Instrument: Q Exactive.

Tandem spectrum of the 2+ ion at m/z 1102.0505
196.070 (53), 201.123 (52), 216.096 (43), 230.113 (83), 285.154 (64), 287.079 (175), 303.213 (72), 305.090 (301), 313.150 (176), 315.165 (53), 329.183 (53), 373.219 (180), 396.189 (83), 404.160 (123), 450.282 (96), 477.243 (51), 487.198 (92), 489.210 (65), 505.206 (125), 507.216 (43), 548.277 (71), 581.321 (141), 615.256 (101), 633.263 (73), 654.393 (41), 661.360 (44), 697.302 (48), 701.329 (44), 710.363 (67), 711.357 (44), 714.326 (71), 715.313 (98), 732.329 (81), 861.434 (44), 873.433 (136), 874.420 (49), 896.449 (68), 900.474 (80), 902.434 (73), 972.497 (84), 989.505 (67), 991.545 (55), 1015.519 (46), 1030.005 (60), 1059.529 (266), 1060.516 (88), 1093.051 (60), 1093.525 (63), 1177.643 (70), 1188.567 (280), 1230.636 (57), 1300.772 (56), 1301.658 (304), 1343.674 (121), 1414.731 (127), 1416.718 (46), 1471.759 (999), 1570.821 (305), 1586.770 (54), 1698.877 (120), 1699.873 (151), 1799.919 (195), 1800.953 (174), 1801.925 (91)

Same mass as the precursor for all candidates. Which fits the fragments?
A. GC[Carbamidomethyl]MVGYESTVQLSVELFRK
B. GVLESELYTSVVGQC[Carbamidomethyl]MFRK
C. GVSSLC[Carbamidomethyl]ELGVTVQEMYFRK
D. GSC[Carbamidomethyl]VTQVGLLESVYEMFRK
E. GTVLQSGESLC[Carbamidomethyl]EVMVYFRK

Best fit: D

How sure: almost certain, 99%
Peak annotations: VT internal 201.12, TQ internal 230.11, QVG internal 285.15, b3-H2O 287.08, y2 303.21, b3 305.09, VTQ internal 329.18, b4 404.16, y3 450.28, b5-H2O 487.20, C[Carbamidomethyl]VTQ internal 489.21, b5 505.21, y4 581.32, b6-H2O 615.26, b6 633.26, y5 710.36, y5 M+1 711.36, b7-H2O 714.33, b7-NH3 715.31, b7 732.33, y6 873.43, y15 2+ 900.47, b9 902.43, y7 972.50, b10 1015.52, y17 2+ 1030.01, y8 1059.53, y8 M+1 1060.52, prec-H2O 2+ 1093.05, prec-NH3 2+ 1093.53, y9 1188.57, y10 1301.66, y11 1414.73, y12 1471.76, y13 1570.82, y14 1698.88, y14 M+1 1699.87, y15 1799.92